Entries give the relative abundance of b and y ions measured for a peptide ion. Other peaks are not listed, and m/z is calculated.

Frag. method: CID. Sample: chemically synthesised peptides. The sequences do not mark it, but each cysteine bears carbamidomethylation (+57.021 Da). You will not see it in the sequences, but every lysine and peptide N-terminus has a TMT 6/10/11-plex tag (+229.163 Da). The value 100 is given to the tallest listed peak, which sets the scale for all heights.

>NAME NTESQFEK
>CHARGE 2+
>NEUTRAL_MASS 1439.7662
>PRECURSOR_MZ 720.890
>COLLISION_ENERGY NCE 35
MZ	Relative intensity [%]	assignment
344.213	34	b1
376.276	85	y1
445.261	27	b2
498.764	2	y6^2
505.318	40	y2
549.287	8	y7^2
574.303	93	b3
652.387	52	y3
661.335	33	b4
780.445	19	y4
789.394	47	b5
867.477	100	y5
936.462	29	b6
996.520	30	y6
1065.505	64	b7
1097.568	41	y7

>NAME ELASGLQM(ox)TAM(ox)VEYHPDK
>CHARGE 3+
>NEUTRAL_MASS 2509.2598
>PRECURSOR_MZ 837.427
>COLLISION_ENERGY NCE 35
MZ	Relative intensity [%]	assignment
376.276	35	y1
472.297	6	b2
491.303	6	y2
543.334	12	b3
588.355	100	y3
687.387	6	b5
725.414	18	y4
800.472	18	b6
888.478	18	y5
928.530	18	b7
961.963	29	b15^2
1017.520	12	y6
1068.003	12	b17^2
1075.566	6	b8
1076.534	6	y17^2
1116.589	6	y7
1176.613	6	b9
1247.650	6	b10

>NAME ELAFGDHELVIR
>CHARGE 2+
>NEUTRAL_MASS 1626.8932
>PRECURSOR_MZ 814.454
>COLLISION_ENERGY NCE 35
MZ	Relative intensity [%]	assignment
288.203	1	y2
359.213	16	b1
387.271	2	y3
472.297	14	b2
500.355	21	y4
543.334	20	b3
564.780	27	b8^2
621.322	26	b9^2
629.398	3	y5
635.351	1	y11^2
670.856	14	b10^2
690.402	12	b4
727.398	4	b11^2
747.424	5	b5
766.457	100	y6
862.451	80	b6
881.484	4	y7
938.505	14	y8
999.510	4	b7
1085.574	15	y9
1128.552	9	b8
1156.611	15	y10
1241.636	2	b9
1269.695	15	y11
1340.705	5	b10
1453.789	6	b11

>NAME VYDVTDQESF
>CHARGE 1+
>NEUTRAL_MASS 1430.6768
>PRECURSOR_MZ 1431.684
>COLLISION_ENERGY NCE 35
MZ	Relative intensity [%]	assignment
492.302	6	b2
607.329	51	b3
706.397	20	b4
807.445	13	b5
825.362	2	y7
922.472	100	b6
1050.531	31	b7
1103.453	2	y9
1179.573	60	b8
1266.605	27	b9

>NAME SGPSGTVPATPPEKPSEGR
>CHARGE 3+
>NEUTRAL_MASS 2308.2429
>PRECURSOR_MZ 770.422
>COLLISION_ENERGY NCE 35
MZ	Relative intensity [%]	assignment
232.140	8	y2
317.202	2	b1
374.224	4	b2
451.766	11	y6^2
516.288	2	y7^2
545.268	11	y5
558.308	3	b4
564.814	8	y8^2
613.341	100	y9^2
615.330	3	b5
663.864	12	y10^2
699.383	2	y11^2
716.378	30	b6
747.909	53	y12^2
797.444	14	y13^2
815.446	51	b7
847.967	2	y14^2
876.478	1	y15^2
882.998	10	b14^2
902.526	3	y6
912.499	1	b8
919.994	1	y16^2
968.521	4	y17^2
975.041	1	b16^2
983.536	8	b9
997.031	9	y18^2
1031.568	3	y7
1039.562	22	b17^2
1068.073	11	b18^2
1084.584	26	b10
1128.621	13	y8
1225.674	35	y9
1326.721	2	y10
1397.759	2	y11
1407.732	4	b13
1494.811	7	y12

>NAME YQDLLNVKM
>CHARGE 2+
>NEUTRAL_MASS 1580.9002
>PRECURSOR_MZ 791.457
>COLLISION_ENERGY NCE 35
MZ	Relative intensity [%]	assignment
393.234	14	b1
507.316	25	y2
521.292	11	b2
531.315	1	y7^2
595.344	1	y8^2
606.385	11	y3
636.319	100	b3
716.932	66	b8^2
720.428	27	y4
749.403	27	b4
833.512	18	y5
862.487	18	b5
946.596	79	y6
976.530	21	b6
1061.623	15	y7
1075.599	21	b7
1189.681	16	y8

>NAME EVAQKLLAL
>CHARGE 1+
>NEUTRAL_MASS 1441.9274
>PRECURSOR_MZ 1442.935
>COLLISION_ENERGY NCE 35
MZ	Relative intensity [%]	assignment
529.318	3	b3
657.377	4	b4
786.565	4	y5
914.624	5	y6
985.661	7	y7
1014.635	45	b5
1084.729	13	y8
1127.719	65	b6
1240.803	97	b7
1311.840	100	b8